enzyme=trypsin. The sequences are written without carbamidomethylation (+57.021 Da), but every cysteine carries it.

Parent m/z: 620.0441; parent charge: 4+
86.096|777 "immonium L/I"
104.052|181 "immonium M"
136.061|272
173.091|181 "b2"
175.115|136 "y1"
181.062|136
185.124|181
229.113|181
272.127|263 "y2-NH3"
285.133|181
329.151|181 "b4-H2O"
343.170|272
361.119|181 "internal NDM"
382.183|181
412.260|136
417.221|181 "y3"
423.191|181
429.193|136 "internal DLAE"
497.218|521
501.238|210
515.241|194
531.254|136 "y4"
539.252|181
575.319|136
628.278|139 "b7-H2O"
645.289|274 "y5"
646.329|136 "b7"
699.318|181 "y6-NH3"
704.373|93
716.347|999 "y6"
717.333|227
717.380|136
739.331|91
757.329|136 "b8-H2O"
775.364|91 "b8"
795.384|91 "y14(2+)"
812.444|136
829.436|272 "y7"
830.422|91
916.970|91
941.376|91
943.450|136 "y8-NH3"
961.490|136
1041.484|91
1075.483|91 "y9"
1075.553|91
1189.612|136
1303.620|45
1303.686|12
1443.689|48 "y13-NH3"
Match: ATSSDLAEIESALNDMIANNQNR, probability 99%
Calculated mass: 2476.1500 Da; Precursor error: -1.1 ppm; Share of listed intensity explained: 53%; Bonds covered: 11 of 22; Residues whose order the peaks leave open: A1-T2, S3-A7, E10-N14, D15-M16, Q21-N22